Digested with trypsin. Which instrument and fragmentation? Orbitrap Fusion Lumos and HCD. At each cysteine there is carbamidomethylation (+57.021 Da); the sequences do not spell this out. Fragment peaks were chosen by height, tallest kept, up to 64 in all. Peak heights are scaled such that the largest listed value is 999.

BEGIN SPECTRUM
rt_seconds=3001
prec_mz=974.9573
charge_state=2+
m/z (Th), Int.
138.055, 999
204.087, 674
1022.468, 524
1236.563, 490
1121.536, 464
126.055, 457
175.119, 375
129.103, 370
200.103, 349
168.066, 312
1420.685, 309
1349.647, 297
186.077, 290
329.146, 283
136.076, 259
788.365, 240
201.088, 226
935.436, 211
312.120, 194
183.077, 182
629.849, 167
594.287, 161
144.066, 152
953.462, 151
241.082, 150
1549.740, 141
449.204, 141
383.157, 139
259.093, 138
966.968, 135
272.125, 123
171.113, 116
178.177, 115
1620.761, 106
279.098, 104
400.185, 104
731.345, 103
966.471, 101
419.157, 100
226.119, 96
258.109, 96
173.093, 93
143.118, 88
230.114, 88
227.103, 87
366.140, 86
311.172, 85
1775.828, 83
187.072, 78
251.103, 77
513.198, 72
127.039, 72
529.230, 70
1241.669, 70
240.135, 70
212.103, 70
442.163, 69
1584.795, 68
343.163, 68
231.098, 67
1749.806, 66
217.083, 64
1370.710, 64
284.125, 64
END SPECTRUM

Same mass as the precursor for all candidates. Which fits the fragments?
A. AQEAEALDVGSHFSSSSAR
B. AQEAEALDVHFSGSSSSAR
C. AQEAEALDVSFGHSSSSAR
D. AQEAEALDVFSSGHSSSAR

AQEAEALDVSFGHSSSSAR (C). The b and y ion matches total 14 for A, 14 for B, 17 for C and 14 for D.

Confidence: 99%
Fragment matches: internal-EA-28 173.09, y1 175.12, b2-17 183.08, b2 200.10, internal-EA 201.09, internal-QE-28 230.11, internal-QE 258.11, internal-AEA 272.13, b3-17 312.12, b3 329.15, b4-17 383.16, b4 400.19, internal-DVSF 449.20, b5 529.23, y6 594.29, y7 731.35, y8 788.37, y9 935.44, y10 1022.47, y11 1121.54, y12 1236.56, y13 1349.65, y14 1420.69, y15 1549.74, y16 1620.76, y17 1749.81